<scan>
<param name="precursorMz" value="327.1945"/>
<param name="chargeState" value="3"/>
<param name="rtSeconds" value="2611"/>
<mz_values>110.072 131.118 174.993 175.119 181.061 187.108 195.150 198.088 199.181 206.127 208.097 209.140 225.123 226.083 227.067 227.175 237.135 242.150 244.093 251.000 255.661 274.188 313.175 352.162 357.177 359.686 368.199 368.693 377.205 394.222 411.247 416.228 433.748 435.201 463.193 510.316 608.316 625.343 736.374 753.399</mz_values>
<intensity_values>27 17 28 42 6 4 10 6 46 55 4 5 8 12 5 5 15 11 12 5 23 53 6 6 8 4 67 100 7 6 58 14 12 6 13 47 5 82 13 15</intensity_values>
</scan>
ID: LLQDVHVR
P(correct): 99%
Molecular formula: C43H74N14O12 | Calculated mass: 978.5611 Da | Intensity explained: 84% | Bonds covered: 7 of 7 | From protein: Mitogen-activated protein kinase 15 (MAPK15, Q8TD08) | Taxon: Homo sapiens | Order not shown by the fragments: none
Assigned peaks: 175.119: y1, 274.188: y2, 411.247: y3, 206.127: y3 2+, 510.316: y4, 255.661: y4 2+, 625.343: y5, 313.175: y5 2+, 753.399: y6, 377.205: y6 2+, 433.748: y7 2+, 227.175: b2, 394.222: y3-NH3, 608.316: y5-NH3, 736.374: y6-NH3, 368.199: y6-H2O 2+, 368.693: y6-NH3 2+, 199.181: a2, 209.140: int. VH-CO, 237.135: int. VH, 242.150: int. LQ, 244.093: int. QD, 352.162: int. DVH, 357.177: int. LQD, 110.072: imm H

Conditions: The biological source of the sample is Homo sapiens. The experiment used HCD for fragmentation.